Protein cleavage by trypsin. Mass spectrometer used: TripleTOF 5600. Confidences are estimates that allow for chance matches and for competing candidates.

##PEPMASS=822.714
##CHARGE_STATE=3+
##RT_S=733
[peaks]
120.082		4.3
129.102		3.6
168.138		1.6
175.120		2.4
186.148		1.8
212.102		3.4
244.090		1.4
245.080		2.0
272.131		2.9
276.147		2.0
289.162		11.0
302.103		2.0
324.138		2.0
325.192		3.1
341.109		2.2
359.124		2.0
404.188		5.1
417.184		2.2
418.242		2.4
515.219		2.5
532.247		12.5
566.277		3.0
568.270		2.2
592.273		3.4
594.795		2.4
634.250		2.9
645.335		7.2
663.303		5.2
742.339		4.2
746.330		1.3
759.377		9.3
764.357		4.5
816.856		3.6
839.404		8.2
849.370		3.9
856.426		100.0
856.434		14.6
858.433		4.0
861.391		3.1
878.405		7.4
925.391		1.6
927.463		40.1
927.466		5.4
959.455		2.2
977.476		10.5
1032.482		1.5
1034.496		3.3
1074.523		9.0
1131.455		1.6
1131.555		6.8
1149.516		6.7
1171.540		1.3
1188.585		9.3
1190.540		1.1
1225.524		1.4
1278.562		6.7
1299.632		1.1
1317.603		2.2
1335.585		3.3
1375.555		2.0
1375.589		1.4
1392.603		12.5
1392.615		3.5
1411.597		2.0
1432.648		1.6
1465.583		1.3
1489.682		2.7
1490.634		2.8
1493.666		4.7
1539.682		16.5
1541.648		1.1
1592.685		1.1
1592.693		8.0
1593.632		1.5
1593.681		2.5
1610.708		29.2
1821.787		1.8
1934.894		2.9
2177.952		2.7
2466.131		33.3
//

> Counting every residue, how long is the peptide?
Length: 23 residues.

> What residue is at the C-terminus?
It is arginine (R).

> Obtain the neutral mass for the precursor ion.
The expression (m/z − 1.00728) × 3 evaluates to 2465.120 Da.

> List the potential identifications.
#1 KYGQDATNVGDEGGFAPNIQDNR [0.99]

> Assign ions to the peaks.
120.082 -> imm. F; 175.120 -> y1; 212.102 -> int PN; 272.131 -> y2-NH3; 289.162 -> y2; 404.188 -> y3; 515.219 -> y4-NH3; 532.247 -> y4; 566.277 -> y10^2; 568.270 -> int PNIQD; 592.273 -> b5; 594.795 -> y11^2; 645.335 -> y5; 663.303 -> b6; 742.339 -> y6-NH3; 759.377 -> y6; 764.357 -> b7; 839.404 -> y7-NH3; 856.426 -> y7; 878.405 -> b8; 927.463 -> y8; 959.455 -> b9-H2O; 977.476 -> b9; 1034.496 -> b10; 1074.523 -> y9; 1131.555 -> y10; 1149.516 -> b11; 1171.540 -> y11-NH3; 1188.585 -> y11; 1278.562 -> b12; 1317.603 -> y12; 1335.585 -> b13; 1375.589 -> b14-NH3; 1392.603 -> b14; 1432.648 -> y13; 1489.682 -> y14; 1539.682 -> b15; 1592.693 -> b16-H2O; 1593.681 -> b16-NH3; 1610.708 -> b16; 1821.787 -> b18; 1934.894 -> b19; 2177.952 -> b21; 2466.131 -> prec

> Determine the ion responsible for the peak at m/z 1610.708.
The ion b16 gives the peak at m/z 1610.708; it corresponds to the first 16 residues (KYGQDATNVGDEGGFA), charge 1+.

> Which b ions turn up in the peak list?
b5, b6, b7, b8, b9, b10, b11, b12, b13, b14, b15, b16, b18, b19 and b21.

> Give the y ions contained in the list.
y1, y2, y3, y4, y5, y6, y7, y8, y9, y10, y11, y12, y13 and y14.

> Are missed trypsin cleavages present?
Cleavage did not occur after K1; the total is 1.